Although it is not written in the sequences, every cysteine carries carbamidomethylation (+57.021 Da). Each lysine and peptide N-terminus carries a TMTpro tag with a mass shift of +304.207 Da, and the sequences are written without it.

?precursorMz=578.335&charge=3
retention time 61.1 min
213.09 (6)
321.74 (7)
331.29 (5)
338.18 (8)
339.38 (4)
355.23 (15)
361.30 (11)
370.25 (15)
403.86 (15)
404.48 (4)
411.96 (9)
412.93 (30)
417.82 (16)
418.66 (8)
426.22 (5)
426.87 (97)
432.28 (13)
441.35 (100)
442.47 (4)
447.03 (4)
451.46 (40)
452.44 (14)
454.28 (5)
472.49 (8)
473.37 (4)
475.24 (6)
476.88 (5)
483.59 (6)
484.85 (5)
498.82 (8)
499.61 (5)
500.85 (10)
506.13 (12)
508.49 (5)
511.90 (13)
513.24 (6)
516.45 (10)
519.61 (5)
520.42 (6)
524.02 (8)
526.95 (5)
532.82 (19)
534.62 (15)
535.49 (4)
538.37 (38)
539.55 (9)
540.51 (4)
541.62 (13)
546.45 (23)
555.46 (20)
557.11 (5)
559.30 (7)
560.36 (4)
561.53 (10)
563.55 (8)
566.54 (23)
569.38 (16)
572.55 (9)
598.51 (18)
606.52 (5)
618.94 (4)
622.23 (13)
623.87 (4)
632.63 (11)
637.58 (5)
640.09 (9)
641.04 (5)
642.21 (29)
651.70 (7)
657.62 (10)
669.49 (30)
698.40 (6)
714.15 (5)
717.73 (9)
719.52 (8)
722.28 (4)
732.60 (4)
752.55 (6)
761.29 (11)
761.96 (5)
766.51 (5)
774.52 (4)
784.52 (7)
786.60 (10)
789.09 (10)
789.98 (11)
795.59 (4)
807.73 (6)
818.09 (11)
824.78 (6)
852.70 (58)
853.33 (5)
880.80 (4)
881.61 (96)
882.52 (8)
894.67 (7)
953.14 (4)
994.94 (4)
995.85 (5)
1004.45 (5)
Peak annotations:
451.46: y1
538.37: y2
669.49: y3
784.52: y4
881.61: y5
441.35: y5++
546.45: y7++
555.46: b2
370.25: b4++
852.70: b5
426.87: b5++
532.82: b7++
598.51: b8++
642.21: b9++
520.42: y2-H2O
766.51: y4-H2O
524.02: b7-H2O++
572.55: prec-H2O+++
452.44: y1 isotope
539.55: y2 isotope
882.52: y5 isotope
ID: IHSPIPDMSK (0.99)
PTMs: only the fixed ones
Monoisotopic mass: 1731.9839 Da
Intensity explained: 51%
Bond coverage: 8 of 9
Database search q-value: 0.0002
Source protein: Zinc finger CCHC domain-containing protein 8 (ZCCHC8, Q6NZY4)
Residues: 656-665
Protein's organism: Homo sapiens
Neutral mass: 1731.983 Da

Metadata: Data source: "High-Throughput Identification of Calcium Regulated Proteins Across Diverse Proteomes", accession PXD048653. Species: Homo sapiens. Conditions of this sample: strain: HEK293T; material: cell lysate, soluble fraction after heating; treatment: thermal gradient 42-62 °C (PISA). Peptides were generated by digestion with trypsin. Precursors were fragmented using CID; instrument: Orbitrap Eclipse. Fragment masses are of low resolution, good to about 0.5 m/z.